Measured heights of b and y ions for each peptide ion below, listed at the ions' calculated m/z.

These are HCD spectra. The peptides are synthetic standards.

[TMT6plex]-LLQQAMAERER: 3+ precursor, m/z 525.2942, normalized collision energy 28
175.119 | 829 = y1
230.635 | 999 = y3 2+
295.156 | 40 = y4 2+
304.162 | 80 = y2
330.675 | 90 = y5 2+
343.254 | 210 = b1
396.195 | 100 = y6 2+
431.714 | 110 = y7 2+
456.338 | 380 = b2
460.263 | 40 = y3
495.743 | 60 = y8 2+
559.772 | 90 = y9 2+
584.397 | 430 = b3
589.305 | 60 = y4
616.314 | 240 = y10 2+
635.861 | 130 = b9 2+
660.342 | 110 = y5
700.382 | 679 = b10 2+
712.456 | 200 = b4
783.493 | 190 = b5
791.383 | 90 = y6
862.420 | 30 = y7
1114.613 | 90 = b8

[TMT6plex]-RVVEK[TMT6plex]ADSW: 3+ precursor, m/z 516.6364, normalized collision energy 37
193.639 | 167 = b1 2+
205.097 | 583 = y1
292.129 | 416 = y2
357.229 | 250 = b4 2+
386.271 | 83 = b1
535.858 | 167 = b5 2+
571.377 | 167 = b6 2+
584.408 | 83 = b3
628.890 | 999 = b7 2+
672.406 | 250 = b8 2+
713.451 | 250 = b4
835.451 | 167 = y5
964.494 | 83 = y6

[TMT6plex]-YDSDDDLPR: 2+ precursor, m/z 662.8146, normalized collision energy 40
175.119 | 649 = y1
272.172 | 420 = y2
385.256 | 999 = y3
393.234 | 150 = b1
500.283 | 380 = y4
508.260 | 340 = b2
595.292 | 60 = b3
615.310 | 230 = y5
710.319 | 270 = b4
730.337 | 20 = y6
817.369 | 240 = y7
825.346 | 330 = b5
932.396 | 70 = y8
940.373 | 969 = b6
1053.457 | 70 = b7

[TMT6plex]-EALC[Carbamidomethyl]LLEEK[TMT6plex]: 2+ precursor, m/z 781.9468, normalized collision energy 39
359.213 | 979 = b1
376.276 | 809 = y1
430.250 | 959 = b2
505.318 | 629 = y2
543.334 | 699 = b3
634.361 | 659 = y3
703.365 | 999 = b4
747.445 | 649 = y4
816.449 | 749 = b5
860.529 | 380 = y5
929.533 | 509 = b6
1020.560 | 509 = y6
1058.575 | 420 = b7
1133.644 | 280 = y7
1187.618 | 260 = b8
1204.681 | 350 = y8

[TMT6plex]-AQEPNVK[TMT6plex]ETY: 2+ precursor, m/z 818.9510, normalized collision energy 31
301.207 | 280 = b1
429.266 | 290 = b2
540.300 | 30 = y7 2+
558.308 | 779 = b3
613.369 | 320 = b7 2+
655.361 | 30 = b4
677.890 | 599 = b8 2+
728.414 | 430 = b9 2+
769.429 | 390 = y4
868.498 | 260 = y5
982.541 | 50 = y6
1079.593 | 999 = y7
1208.636 | 200 = y8
1336.695 | 190 = y9

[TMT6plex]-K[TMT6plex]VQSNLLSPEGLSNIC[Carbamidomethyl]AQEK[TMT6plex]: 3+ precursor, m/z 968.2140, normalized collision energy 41
294.218 | 30 = b1 2+
343.752 | 30 = b2 2+
376.276 | 260 = y1
407.781 | 110 = b3 2+
451.297 | 150 = b4 2+
505.318 | 180 = y2
508.319 | 999 = b5 2+
564.861 | 460 = b6 2+
587.428 | 180 = b1
621.403 | 190 = b7 2+
633.377 | 140 = y3
664.919 | 130 = b8 2+
686.497 | 70 = b2
704.414 | 160 = y4
777.966 | 20 = b10 2+
806.477 | 10 = b11 2+
814.555 | 60 = b3
864.445 | 190 = y5
901.587 | 30 = b4
977.529 | 60 = y6
1015.630 | 180 = b5
1091.572 | 30 = y7
1128.714 | 110 = b6
1178.604 | 30 = y8
1241.798 | 50 = b7
1328.830 | 30 = b8

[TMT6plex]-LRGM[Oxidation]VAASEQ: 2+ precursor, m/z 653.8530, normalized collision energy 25
147.076 | 410 = y1
276.119 | 100 = y2
343.254 | 40 = b1
363.151 | 150 = y3
401.744 | 30 = b5 2+
434.188 | 70 = y4
437.263 | 70 = b6 2+
472.781 | 170 = b7 2+
499.355 | 40 = b2
505.225 | 60 = y5
516.297 | 90 = b8 2+
580.818 | 999 = b9 2+
703.412 | 30 = b4
802.481 | 50 = b5
873.518 | 60 = b6
944.555 | 130 = b7
1031.587 | 70 = b8
1160.630 | 200 = b9

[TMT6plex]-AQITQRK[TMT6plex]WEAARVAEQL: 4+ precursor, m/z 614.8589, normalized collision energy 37
132.102 | 666 = y1
429.266 | 999 = b2
464.282 | 333 = b6 2+
533.984 | 666 = b9 3+
542.350 | 666 = b3
581.342 | 333 = b11 3+
719.409 | 333 = y16 3+
733.092 | 666 = b15 3+
857.484 | 333 = y8

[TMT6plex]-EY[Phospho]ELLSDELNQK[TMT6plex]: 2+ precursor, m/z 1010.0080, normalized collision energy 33
359.213 | 370 = b1
376.276 | 999 = y1
504.334 | 430 = y2
602.242 | 190 = b2
618.377 | 430 = y3
731.285 | 450 = b3
731.461 | 300 = y4
844.369 | 539 = b4
860.504 | 729 = y5
957.453 | 719 = b5
975.531 | 230 = y6
1044.485 | 90 = b6
1062.563 | 739 = y7
1159.512 | 529 = b7
1175.647 | 300 = y8
1288.555 | 180 = b8
1288.731 | 140 = y9
1401.639 | 140 = b9
1417.774 | 110 = y10
1515.682 | 120 = b10
1643.740 | 130 = b11
1660.803 | 90 = y11

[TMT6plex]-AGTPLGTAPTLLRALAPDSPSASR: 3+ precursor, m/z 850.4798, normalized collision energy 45
175.119 | 330 = y1
262.151 | 60 = y2
301.207 | 200 = b1
333.188 | 50 = y3
358.229 | 300 = b2
420.220 | 30 = y4
459.276 | 509 = b3
517.273 | 140 = y5
604.305 | 999 = y6
669.413 | 130 = b5
719.332 | 40 = y7
726.435 | 170 = b6
739.948 | 40 = b13 2+
775.467 | 20 = b14 2+
816.385 | 160 = y8
827.482 | 170 = b7
832.009 | 20 = b15 2+
861.979 | 10 = y17 2+
867.527 | 30 = b16 2+
887.422 | 100 = y9
898.520 | 210 = b8
941.013 | 10 = y19 2+
973.567 | 80 = b18 2+
997.555 | 10 = y20 2+
1000.506 | 80 = y10
1046.081 | 40 = y21 2+
1071.543 | 120 = y11
1096.620 | 40 = b10
1125.116 | 10 = y23 2+
1209.704 | 20 = b11
1322.788 | 10 = b12
1549.926 | 10 = b14

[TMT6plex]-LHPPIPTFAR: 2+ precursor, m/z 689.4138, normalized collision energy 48
175.119 | 360 = y1
246.156 | 60 = y2
296.166 | 20 = y5 2+
343.254 | 999 = b1
393.224 | 60 = y3
394.255 | 20 = b5 2+
449.761 | 20 = y8 2+
480.313 | 549 = b2
494.272 | 30 = y4
577.366 | 30 = b3
591.325 | 310 = y5
704.409 | 40 = y6
801.462 | 150 = y7
898.515 | 270 = y8
1035.573 | 20 = y9

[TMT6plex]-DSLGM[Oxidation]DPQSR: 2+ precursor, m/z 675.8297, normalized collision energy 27
175.119 | 20 = y1
345.197 | 70 = b1
432.229 | 10 = b2
487.262 | 999 = y4
545.313 | 20 = b3
864.397 | 320 = b6
1006.462 | 10 = y9